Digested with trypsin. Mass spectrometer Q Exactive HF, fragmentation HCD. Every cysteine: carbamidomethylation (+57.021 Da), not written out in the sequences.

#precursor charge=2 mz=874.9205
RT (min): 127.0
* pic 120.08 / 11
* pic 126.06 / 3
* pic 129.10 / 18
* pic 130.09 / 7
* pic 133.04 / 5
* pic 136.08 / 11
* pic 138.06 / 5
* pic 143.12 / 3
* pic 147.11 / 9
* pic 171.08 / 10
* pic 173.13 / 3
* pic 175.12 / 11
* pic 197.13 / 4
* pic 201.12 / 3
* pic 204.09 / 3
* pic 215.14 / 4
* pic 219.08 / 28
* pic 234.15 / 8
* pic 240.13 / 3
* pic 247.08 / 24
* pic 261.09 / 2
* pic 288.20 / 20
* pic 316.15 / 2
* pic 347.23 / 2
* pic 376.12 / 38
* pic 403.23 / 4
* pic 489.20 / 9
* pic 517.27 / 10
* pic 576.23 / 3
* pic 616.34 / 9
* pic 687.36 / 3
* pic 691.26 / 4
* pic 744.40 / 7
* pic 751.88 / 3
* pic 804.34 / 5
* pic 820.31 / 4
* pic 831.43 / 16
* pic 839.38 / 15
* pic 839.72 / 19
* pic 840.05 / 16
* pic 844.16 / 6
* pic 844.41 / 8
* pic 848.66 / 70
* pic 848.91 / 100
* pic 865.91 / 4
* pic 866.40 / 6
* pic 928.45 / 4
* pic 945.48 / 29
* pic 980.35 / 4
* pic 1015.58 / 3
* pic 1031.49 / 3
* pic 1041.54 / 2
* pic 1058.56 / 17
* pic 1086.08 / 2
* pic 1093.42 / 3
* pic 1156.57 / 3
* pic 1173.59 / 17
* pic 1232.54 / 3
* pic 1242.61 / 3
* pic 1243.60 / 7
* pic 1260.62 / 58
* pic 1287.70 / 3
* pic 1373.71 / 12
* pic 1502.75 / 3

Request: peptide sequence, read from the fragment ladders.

From precursor m/z 874.9205 and charge 2+, the neutral mass comes to 1747.826 Da.

y-ion series, C-terminus onward, starting at 19.018 (water plus a proton):
y1 175.12: +156.10 = R
y2 288.20: +113.08 = L/I
y3 403.23: +115.03 = D
y4 517.27: +114.04 = N
y5 616.34: +99.07 = V
y6 744.40: +128.06 = Q
y7 831.43: +87.03 = S
y8 945.48: +114.05 = N
y9 1058.56: +113.08 = L/I
y10 1173.59: +115.03 = D
y11 1260.62: +87.03 = S
y12 1373.71: +113.09 = L/I
y13 1502.75: +129.04 = E
Last y ion to whole peptide (MH+): 246.08 = a mass that would fit D + M

Series: b; read from: N-terminus; start: a proton (1.007):
b2 247.08: +246.07 = a mass that would fit D + M
b3 376.12: +129.04 = E
b4 489.20: +113.08 = L/I
b5 576.23: +87.03 = S
b6 691.26: +115.03 = D
b7 804.34: +113.08 = L/I
b? 1232.54: +428.20 = a gap that this step does not resolve

Together the steps give (246.07 Da)ELSDLNSQVNDLR, with each open stretch written as its mass. L is written for L/I.

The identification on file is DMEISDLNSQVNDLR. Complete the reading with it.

246.07 Da is DM, whose residues add up to 246.067.
Calculated mass 1747.805 Da; observed 1747.826 Da.

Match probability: 99%
Ion assignments: y1 (175.12), y2 (288.20), y3 (403.23), y4 (517.27), y5 (616.34), y6 (744.40), y7 (831.43), y8 (945.48), y9 (1058.56), y10 (1173.59), y11 (1260.62), y12 (1373.71), y12 2+ (687.36), y13 (1502.75), y13 2+ (751.88), b2 (247.08), b3 (376.12), b4 (489.20), b5 (576.23), b6 (691.26), b7 (804.34), b11 (1232.54), y8-NH3 (928.45), y9-NH3 (1041.54), y10-NH3 (1156.57), y11-H2O (1242.61), y11-NH3 (1243.60), a2 (219.08), p-H2O 2+ (865.91), p-NH3 2+ (866.40), internal-IS-CO (173.13), internal-IS (201.12), internal-ME (261.09), internal-ISD (316.15)